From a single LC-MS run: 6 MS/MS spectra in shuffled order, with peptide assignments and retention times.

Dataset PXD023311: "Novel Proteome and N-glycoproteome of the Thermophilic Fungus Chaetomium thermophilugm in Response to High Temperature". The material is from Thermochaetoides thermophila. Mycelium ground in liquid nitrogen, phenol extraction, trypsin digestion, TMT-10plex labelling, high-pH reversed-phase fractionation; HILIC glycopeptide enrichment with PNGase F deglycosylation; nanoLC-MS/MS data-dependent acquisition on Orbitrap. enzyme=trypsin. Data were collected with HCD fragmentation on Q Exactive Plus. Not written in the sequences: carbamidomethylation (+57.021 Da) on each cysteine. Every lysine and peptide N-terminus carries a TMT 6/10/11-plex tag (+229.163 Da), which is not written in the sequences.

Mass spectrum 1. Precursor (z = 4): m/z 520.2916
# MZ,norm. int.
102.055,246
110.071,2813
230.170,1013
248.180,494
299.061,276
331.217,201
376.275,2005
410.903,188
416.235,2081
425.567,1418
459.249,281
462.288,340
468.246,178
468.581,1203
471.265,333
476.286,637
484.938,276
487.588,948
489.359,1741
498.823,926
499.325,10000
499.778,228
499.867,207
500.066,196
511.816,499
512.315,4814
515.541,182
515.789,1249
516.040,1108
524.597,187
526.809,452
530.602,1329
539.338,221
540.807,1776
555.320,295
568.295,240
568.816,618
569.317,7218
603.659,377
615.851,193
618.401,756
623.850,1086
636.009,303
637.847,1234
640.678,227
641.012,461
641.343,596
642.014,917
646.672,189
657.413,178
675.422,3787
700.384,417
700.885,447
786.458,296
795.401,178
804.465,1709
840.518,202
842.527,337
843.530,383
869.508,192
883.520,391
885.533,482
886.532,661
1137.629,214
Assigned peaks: 376.275 [y1]; 489.359 [y2]; 618.401 [y3]; 675.422 [y4]; 804.465 [y5]; 471.265 [y6++]; 499.778 [y7++]; 476.286 [b5++]; 540.807 [b6++]; 1137.629 [b7]; 569.317 [b7++]; 637.847 [b8++]; 425.567 [b8+++]; 468.581 [b9+++]; 487.588 [b10+++]; 795.401 [b11++]; 530.602 [b11+++]; 568.295 [b12+++]; 657.413 [y4-H2O]; 786.458 [y5-H2O]; 515.789 [precursor-H2O++++]; 516.040 [precursor-NH3++++]; 102.055 [imm. E]; 110.071 [imm. H]; 230.170 [tag ion]
Match: KGSGYEGHEGELK
Estimated probability: 99%
Elution time: 10.9 minutes

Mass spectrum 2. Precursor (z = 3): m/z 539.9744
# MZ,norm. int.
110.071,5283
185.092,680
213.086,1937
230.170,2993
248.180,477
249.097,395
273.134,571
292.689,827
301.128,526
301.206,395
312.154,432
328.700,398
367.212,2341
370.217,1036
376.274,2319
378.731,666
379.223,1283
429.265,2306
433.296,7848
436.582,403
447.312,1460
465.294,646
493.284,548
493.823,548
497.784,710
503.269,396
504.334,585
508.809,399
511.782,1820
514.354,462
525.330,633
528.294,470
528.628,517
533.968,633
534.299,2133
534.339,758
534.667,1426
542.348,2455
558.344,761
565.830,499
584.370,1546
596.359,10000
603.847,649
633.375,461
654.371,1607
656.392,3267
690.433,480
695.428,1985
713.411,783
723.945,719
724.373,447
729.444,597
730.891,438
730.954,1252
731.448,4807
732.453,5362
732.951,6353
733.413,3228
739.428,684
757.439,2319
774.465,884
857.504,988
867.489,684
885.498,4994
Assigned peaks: 376.274 [y1]; 433.296 [y2]; 596.359 [y3]; 733.413 [y4]; 367.212 [y4++]; 301.206 [b1]; 429.265 [b2]; 542.348 [b3]; 656.392 [b4]; 757.439 [b5]; 885.498 [b6]; 511.782 [b7++]; 739.428 [b5-H2O]; 867.489 [b6-H2O]; 503.269 [b7-NH3++]; 514.354 [a3]; 729.444 [a5]; 857.504 [a6]; 533.968 [precursor-H2O+++]; 534.299 [precursor-NH3+++]; 273.134 [HY-CO internal]; 301.128 [HY internal]; 110.071 [imm. H]; 230.170 [tag ion]
Match: AQINTQHYGK
Estimated probability: 99%
Elution time: 11.4 minutes

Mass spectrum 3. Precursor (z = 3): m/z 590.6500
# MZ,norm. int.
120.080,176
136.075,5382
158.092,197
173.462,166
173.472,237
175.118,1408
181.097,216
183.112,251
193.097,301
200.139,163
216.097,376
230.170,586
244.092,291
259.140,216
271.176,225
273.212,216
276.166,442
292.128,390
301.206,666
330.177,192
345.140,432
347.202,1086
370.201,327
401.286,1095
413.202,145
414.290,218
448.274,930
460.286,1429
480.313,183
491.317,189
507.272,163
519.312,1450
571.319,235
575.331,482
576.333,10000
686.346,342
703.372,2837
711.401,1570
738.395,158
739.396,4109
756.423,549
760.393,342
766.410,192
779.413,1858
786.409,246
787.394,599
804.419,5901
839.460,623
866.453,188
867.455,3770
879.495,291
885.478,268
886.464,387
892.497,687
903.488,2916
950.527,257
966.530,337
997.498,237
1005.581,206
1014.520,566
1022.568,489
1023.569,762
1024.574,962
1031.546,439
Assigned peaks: 175.118 [y1]; 276.166 [y2]; 347.202 [y3]; 460.286 [y4]; 703.372 [y6]; 804.419 [y7]; 903.488 [y8]; 1031.546 [y9]; 301.206 [b1]; 448.274 [b2]; 519.312 [b3]; 576.333 [b4]; 739.396 [b5]; 867.455 [b6]; 966.530 [b7]; 158.092 [y1-NH3]; 259.140 [y2-NH3]; 330.177 [y3-NH3]; 571.319 [y5-H2O]; 686.346 [y6-NH3]; 786.409 [y7-H2O]; 787.394 [y7-NH3]; 885.478 [y8-H2O]; 886.464 [y8-NH3]; 1014.520 [y9-NH3]; 507.272 [y9-H2O++]; 273.212 [a1]; 491.317 [a3]; 711.401 [a5]; 839.460 [a6]; 216.097 [TN internal]; 244.092 [NE internal]; 292.128 [YQ internal]; 345.140 [TNE internal]; 120.080 [imm. F]; 136.075 [imm. Y]; 230.170 [tag ion]
Match: AFAGYQVTNELATR
Estimated probability: 99%
Probable co-eluting peptide: ALYSDIIR [z=2] - 401.286 [y3]; 414.290 [b2]; 766.410 [y6]; 779.413 [b5]; 879.495 [y7]; 892.497 [b6]; 1005.581 [b7]
Elution time: 23.7 minutes

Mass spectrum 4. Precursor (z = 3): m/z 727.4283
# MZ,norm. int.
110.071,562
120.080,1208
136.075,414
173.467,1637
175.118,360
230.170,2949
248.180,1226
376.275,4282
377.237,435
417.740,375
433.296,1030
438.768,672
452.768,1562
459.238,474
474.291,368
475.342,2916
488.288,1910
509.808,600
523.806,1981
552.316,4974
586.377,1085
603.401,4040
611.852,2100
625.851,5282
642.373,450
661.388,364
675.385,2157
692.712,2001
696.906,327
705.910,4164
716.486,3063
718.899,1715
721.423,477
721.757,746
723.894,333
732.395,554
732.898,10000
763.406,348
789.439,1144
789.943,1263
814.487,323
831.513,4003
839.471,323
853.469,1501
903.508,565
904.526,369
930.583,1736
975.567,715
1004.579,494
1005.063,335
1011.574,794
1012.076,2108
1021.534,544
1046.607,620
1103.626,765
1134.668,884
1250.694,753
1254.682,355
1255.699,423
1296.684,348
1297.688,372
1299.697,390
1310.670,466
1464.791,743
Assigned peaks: 376.275 [y1]; 475.342 [y2]; 603.401 [y3]; 716.486 [y4]; 831.513 [y5]; 930.583 [y6]; 1134.668 [y8]; 904.526 [b4]; 452.768 [b4++]; 975.567 [b5]; 488.288 [b5++]; 1046.607 [b6]; 523.806 [b6++]; 1103.626 [b7]; 552.316 [b7++]; 1250.694 [b8]; 625.851 [b8++]; 675.385 [b9++]; 1464.791 [b10]; 732.898 [b10++]; 789.439 [b11++]; 853.469 [b12++]; 586.377 [y3-NH3]; 814.487 [y5-NH3]; 723.894 [b10-H2O++]; 721.423 [precursor-H2O+++]; 721.757 [precursor-NH3+++]; 120.080 [imm. F]; 230.170 [tag ion]; 789.943 [b11++ isotope]
Match: KGMEAAGFVDIQVK
Estimated probability: 99%
Elution time: 24.5 minutes

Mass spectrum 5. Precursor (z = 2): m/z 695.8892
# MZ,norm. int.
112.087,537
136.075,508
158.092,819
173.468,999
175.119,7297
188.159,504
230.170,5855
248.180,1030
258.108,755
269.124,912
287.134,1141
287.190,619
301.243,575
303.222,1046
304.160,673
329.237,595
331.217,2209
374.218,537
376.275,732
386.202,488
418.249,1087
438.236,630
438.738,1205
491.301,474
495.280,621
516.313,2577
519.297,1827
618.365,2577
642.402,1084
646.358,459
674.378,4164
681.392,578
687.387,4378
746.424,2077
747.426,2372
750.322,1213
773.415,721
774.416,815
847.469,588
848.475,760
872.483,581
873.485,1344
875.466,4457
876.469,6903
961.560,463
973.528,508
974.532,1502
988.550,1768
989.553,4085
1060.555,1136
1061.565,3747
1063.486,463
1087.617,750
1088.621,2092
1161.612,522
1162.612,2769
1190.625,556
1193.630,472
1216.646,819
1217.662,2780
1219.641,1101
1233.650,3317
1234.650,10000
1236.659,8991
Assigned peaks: 175.119 [y1]; 304.160 [y2]; 516.313 [y4]; 773.415 [y6]; 872.483 [y7]; 973.528 [y8]; 1060.555 [y9]; 331.217 [b1]; 418.249 [b2]; 519.297 [b3]; 618.365 [b4]; 746.424 [b5]; 875.466 [b6]; 988.550 [b7]; 1087.617 [b8]; 158.092 [y1-NH3]; 287.134 [y2-NH3]; 386.202 [y3-NH3]; 303.222 [a1]; 491.301 [a3]; 847.469 [a6]; 112.087 [imm. R-NH3]; 230.170 [tag ion]
Match: TSTVQELVER
Estimated probability: 99%
Elution time: 19.6 minutes

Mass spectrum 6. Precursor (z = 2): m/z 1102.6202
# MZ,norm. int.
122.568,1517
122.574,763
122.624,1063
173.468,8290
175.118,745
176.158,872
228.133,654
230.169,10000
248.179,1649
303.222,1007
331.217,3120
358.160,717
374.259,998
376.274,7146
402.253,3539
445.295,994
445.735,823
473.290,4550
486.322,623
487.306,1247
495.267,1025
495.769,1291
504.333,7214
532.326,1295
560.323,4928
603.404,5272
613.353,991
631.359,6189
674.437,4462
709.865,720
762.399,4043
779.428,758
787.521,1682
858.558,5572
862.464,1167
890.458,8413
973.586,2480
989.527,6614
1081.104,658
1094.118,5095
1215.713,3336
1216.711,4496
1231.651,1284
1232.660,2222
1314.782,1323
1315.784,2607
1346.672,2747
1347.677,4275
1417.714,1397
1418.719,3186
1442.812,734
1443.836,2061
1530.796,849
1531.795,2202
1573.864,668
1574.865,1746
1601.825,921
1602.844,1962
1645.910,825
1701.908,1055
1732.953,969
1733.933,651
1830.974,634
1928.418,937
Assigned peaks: 376.274 [y1]; 504.333 [y2]; 603.404 [y3]; 674.437 [y4]; 787.521 [y5]; 858.558 [y6]; 973.586 [y7]; 1215.713 [y9]; 1314.782 [y10]; 1573.864 [y12]; 331.217 [b1]; 402.253 [b2]; 473.290 [b3]; 560.323 [b4]; 631.359 [b5]; 762.399 [b6]; 890.458 [b7]; 989.527 [b8]; 1231.651 [b10]; 1346.672 [b11]; 1417.714 [b12]; 1530.796 [b13]; 1601.825 [b14]; 486.322 [y2-H2O]; 487.306 [y2-NH3]; 613.353 [b5-H2O]; 303.222 [a1]; 374.259 [a2]; 445.295 [a3]; 532.326 [a4]; 862.464 [a7]; 228.133 [QV internal]; 358.160 [LED internal]; 230.169 [tag ion]; 1216.711 [y9 isotope]; 1347.677 [b11 isotope]
Match: TAASAMQVLEDALAVQK
Estimated probability: 99%
Elution time: 35.1 minutes